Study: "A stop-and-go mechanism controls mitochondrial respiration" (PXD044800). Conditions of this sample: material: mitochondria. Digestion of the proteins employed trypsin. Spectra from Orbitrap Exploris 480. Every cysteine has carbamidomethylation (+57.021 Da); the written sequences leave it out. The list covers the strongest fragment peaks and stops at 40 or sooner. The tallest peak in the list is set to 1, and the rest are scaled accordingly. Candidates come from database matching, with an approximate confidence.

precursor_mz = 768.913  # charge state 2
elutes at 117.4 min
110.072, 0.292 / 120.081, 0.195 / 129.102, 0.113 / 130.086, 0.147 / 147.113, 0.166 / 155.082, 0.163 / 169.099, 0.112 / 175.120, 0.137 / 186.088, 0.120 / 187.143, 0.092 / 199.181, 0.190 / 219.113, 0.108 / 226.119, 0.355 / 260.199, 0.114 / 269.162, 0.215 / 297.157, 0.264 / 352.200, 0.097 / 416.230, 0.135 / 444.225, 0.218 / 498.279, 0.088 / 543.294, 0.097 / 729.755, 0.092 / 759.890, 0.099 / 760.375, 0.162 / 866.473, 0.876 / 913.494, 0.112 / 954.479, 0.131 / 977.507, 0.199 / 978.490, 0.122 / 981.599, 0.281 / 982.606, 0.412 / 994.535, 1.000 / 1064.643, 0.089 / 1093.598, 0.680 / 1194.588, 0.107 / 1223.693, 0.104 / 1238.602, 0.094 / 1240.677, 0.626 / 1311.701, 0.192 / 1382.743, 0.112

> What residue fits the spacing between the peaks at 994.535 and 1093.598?
gap=99.063; residue=valine (V); residue mass=99.068

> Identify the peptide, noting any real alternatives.
GPAAFVQGTTATIFR (prob. 99%)

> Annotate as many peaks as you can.
immonium F (120.081); b2 (155.082); PA internal (169.099); y1 (175.120); QG internal (186.088); AF internal (219.113); b3 (226.119); a4 (269.162); b4 (297.157); a5 (416.230); b5 (444.225); b6 (543.294); y8 (866.473); y9-NH3 (977.507); y9 (994.535); y10 (1093.598); y11 (1240.677); y12 (1311.701); y13 (1382.743)